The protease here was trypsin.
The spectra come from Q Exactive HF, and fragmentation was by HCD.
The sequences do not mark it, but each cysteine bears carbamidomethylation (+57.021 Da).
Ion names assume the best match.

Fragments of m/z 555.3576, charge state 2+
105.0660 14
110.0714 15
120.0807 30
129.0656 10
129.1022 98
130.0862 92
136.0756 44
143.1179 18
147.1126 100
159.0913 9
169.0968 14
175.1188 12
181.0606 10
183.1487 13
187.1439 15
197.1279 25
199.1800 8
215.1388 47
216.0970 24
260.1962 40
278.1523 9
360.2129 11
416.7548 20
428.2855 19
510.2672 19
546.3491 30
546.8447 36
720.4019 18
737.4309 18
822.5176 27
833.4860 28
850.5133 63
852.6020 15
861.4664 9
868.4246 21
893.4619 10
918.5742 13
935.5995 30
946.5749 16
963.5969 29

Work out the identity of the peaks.
y(1) +K 147.1126
y(2) +L 260.1962
y(7) 852.6020
b(6) 737.4309
b(7) +L 850.5133
b(8) +L 963.5969
y(1)-H2O 129.1022
y(1)-NH3 130.0862
b(4)-NH3 510.2672
b(6)-NH3 720.4019
b(6)-H2O²⁺ 360.2129
b(7)-NH3 833.4860
b(7)-H2O²⁺ 416.7548
b(8)-NH3 946.5749
a(7) 822.5176
a(8) 935.5995
prec-H2O²⁺ 546.3491
prec-NH3²⁺ 546.8447

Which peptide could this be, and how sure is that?
QELRPLLLK
Certainty: very strong, 99%
Also possible: none

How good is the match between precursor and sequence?
Calc. m/z 555.3557, error +3.4 ppm.

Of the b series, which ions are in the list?
b6, b7 and b8.